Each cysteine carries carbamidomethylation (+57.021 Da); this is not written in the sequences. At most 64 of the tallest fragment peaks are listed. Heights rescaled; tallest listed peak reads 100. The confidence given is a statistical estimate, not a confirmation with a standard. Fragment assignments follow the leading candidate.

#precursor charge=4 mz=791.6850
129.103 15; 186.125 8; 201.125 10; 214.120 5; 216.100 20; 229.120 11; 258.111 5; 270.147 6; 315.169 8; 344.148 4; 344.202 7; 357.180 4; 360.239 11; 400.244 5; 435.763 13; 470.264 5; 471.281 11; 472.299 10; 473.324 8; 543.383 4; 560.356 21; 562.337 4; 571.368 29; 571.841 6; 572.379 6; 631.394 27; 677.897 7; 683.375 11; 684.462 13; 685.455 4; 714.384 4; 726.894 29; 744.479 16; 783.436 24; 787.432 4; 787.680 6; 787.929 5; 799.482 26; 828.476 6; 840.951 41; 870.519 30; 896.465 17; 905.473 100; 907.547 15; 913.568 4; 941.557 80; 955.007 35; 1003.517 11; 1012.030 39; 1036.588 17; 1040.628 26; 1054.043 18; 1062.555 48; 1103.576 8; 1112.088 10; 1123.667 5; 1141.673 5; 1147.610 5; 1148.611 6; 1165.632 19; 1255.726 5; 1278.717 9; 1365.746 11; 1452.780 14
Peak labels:
ion	m/z
y3	360.239
y4	473.324
y5	560.356
y6	631.394
y7	744.479
y8	907.547
y9	1036.588
y10	1165.632
y11	1278.717
y12	1365.746
y12++	683.375
y13	1452.780
y13++	726.894
y14++	783.436
y15++	840.951
y16++	905.473
y17++	955.007
y18++	1012.030
y19++	1062.555
y20++	1112.088
y21++	1147.610
b4	472.299
b5	571.368
b7	799.482
b7++	400.244
b8	870.519
b8++	435.763
b9	941.557
b9++	471.281
b10	1040.628
b11	1141.673
b12	1255.726
b13++	677.897
y1-H2O	129.103
y10-NH3	1148.611
y16-H2O++	896.465
y18-NH3++	1003.517
y19-NH3++	1054.043
y20-NH3++	1103.576
b11-H2O	1123.667
b11-H2O++	562.337
precursor-NH3++++	787.432
NV-CO internal	186.125
VT internal	201.125
NV internal	214.120
TN internal	216.100
ID internal	229.120
DAA internal	258.111
VTN internal	315.169
VED internal	344.148
VML internal	344.202
DAAV internal	357.180
precursor-NH3++++ isotope	787.680
precursor-NH3++++ 2nd isotope	787.929
Assignment: KVMLVIDAAVTNVEDLSSLEEYLASLGRK [99%]
Mods: none
Elemental formula: C139H235N35O46S
Error: +8.3 ppm
Share of listed intensity explained: 94%
Bond coverage: 22 of 28
Residues whose order the peaks leave open: K1-L4, I6-D7, G27-K29

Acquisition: The sample is from Homo sapiens. The sample was digested using trypsin. Fragmentation technique: HCD.